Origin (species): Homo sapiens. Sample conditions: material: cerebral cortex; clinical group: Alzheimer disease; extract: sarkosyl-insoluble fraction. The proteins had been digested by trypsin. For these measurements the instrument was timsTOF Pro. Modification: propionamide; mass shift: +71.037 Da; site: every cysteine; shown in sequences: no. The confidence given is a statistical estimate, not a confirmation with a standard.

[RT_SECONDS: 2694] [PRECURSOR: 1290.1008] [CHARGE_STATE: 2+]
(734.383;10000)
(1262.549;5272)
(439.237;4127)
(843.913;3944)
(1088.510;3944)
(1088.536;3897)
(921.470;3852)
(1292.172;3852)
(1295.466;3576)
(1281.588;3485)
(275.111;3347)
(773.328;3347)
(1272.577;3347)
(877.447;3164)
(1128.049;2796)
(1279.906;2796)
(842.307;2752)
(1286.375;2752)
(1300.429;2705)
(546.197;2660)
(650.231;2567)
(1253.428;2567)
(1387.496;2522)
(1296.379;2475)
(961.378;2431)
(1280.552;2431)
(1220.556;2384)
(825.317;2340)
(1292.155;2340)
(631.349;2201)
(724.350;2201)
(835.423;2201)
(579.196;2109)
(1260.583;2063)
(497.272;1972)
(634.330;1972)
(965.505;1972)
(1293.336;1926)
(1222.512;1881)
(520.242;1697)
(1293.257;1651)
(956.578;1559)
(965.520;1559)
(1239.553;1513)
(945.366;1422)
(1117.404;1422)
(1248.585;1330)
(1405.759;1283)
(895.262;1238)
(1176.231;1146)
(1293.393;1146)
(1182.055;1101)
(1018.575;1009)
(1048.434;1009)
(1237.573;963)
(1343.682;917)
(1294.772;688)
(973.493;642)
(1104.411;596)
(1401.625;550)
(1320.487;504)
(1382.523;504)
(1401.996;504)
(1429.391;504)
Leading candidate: MSGECAPNVSVSVSTSHTTISGGGSR - 60%
Matched peaks: 520.242 y6, 579.196 b5, 650.231 b6, 734.383 y8, 835.423 y9, 1281.588 p-NH3(2+), 1401.625 b14-H2O